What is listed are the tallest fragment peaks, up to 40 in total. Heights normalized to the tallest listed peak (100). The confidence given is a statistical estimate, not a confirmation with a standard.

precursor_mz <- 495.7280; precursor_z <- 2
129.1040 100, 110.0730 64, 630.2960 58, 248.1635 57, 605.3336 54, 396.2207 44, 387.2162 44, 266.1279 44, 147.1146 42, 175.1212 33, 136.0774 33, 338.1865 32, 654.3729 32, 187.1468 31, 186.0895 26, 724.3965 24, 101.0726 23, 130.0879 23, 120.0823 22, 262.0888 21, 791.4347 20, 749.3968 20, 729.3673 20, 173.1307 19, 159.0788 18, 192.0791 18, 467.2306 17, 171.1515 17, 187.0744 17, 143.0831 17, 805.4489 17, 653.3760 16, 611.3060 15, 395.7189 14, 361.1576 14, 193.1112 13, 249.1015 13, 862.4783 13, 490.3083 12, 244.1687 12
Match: M[+15.9949]NVYEYR (prob. 0.99)
Intensity explained: 20% | Bonds covered: 5 of 6 | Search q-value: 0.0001 | Protein: Type-2 restriction enzyme (KII88_03930, A0AB35FYT8)
What each peak is: 136.0774: imm(Y); 175.1212: y1; 262.0888: b2; 338.1865: y2; 361.1576: b3; 467.2306: y3; 630.2960: y4; 729.3673: y5

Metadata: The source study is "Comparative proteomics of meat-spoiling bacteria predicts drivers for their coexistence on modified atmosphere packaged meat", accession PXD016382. Sample details: material: bacterial cells; medium: meat simulation medium; time: exponential growth phase. Digestion enzyme: trypsin. MS instrument: Q Exactive HF-X | fragmentation: HCD.